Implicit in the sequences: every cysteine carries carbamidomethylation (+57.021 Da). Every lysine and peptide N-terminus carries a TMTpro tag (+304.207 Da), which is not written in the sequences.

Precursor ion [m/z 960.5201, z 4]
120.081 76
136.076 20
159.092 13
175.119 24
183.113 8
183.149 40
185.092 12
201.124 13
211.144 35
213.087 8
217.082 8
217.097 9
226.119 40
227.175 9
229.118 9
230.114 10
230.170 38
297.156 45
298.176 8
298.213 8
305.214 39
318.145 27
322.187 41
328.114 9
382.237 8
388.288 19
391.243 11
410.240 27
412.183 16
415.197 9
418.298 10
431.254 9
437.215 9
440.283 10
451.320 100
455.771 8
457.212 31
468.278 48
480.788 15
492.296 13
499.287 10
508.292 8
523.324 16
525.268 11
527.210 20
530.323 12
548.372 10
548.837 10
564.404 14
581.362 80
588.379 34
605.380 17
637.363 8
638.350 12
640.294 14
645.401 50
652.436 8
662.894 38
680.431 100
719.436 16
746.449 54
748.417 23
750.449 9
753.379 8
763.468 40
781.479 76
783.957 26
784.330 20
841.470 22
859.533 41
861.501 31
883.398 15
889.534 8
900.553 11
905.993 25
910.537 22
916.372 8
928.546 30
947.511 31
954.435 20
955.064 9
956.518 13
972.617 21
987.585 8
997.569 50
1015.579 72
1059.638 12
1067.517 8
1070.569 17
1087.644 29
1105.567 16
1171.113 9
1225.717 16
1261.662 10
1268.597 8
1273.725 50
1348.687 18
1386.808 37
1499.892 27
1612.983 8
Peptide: YLVTFSPLMDTQDDPQAIIIWDILTGHK, probability 99%
Elemental formula: C165[13C]14H278N36[15N]4O50S
Theoretical neutral mass: 3838.0512 Da
Explained intensity: 67%
Bond coverage: 19 of 27
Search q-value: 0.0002
From protein: Eukaryotic translation initiation factor 3 subunit B (Eif3b, Q8JZQ9)
Residues: 376-403
Observed mass: 3838.051 Da
Labelled peaks: 451.320 -> y1, 588.379 -> y2, 645.401 -> y3, 746.449 -> y4, 859.533 -> y5, 972.617 -> y6, 1087.644 -> y7, 1273.725 -> y8, 637.363 -> y8^2, 1386.808 -> y9, 1499.892 -> y10, 750.449 -> y10^2, 1612.983 -> y11, 955.064 -> y14^2, 468.278 -> b1, 581.362 -> b2, 680.431 -> b3, 781.479 -> b4, 928.546 -> b5, 1015.579 -> b6, 1225.717 -> b8, 763.468 -> b4-H2O, 910.537 -> b5-H2O, 997.569 -> b6-H2O, 440.283 -> a1, 652.436 -> a3, 900.553 -> a5, 987.585 -> a6, 183.113 -> int(VT-H2O), 183.149 -> int(PL-CO), 185.092 -> int(SP), 201.124 -> int(VT), 211.144 -> int(PL), 213.087 -> int(DP), 217.082 -> int(DT), 226.119 -> int(PQ), 227.175 -> int(II), 229.118 -> int(DI), 230.114 -> int(TQ), 297.156 -> int(PQA), 298.176 -> int(SPL), 298.213 -> int(AII), 328.114 -> int(DDP), 410.240 -> int(PQAI), 412.183 -> int(DPQA), 415.197 -> int(IWD), 457.212 -> int(PLMD), 523.324 -> int(PQAII), 120.081 -> F immonium, 136.076 -> Y immonium, 159.092 -> W immonium, 305.214 -> whole tag

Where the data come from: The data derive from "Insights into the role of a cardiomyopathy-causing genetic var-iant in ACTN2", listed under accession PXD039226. Organism(s): Mus musculus. Conditions of this sample: strain: C57BL/6J; material: embryonic heart ventricle; time: embryonic day 15.5; multiplexed genotypes: wild type and homozygous Actn2 p.Met228Thr (6 each). Cleaved with trypsin. The experiment used Q Exactive HF as its mass spectrometer.